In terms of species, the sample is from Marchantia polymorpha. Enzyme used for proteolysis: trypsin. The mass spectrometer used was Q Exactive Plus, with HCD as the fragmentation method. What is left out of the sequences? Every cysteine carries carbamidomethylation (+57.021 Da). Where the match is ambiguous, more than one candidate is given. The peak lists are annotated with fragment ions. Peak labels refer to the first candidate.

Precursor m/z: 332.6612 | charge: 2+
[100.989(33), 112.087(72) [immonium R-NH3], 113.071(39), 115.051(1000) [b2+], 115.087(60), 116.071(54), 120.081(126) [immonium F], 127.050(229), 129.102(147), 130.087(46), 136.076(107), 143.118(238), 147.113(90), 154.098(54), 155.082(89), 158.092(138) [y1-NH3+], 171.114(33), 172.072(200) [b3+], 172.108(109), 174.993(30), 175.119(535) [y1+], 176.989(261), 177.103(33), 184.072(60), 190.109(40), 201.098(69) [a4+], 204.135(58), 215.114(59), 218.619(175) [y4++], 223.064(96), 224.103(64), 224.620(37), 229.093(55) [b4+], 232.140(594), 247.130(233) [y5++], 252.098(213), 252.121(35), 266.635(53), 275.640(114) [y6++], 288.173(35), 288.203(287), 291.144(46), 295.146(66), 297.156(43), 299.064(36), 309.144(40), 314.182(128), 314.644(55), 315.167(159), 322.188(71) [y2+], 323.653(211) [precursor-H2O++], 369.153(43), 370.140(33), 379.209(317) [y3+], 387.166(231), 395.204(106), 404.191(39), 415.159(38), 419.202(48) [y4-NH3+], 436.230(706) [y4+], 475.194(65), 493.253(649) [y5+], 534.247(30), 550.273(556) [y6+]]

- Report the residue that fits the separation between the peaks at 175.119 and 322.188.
  With a residue mass of 147.068, phenylalanine (F) matches the gap of 147.069.

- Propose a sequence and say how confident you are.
  GGGGGGFR
How sure: 0.99
Alternatives: none found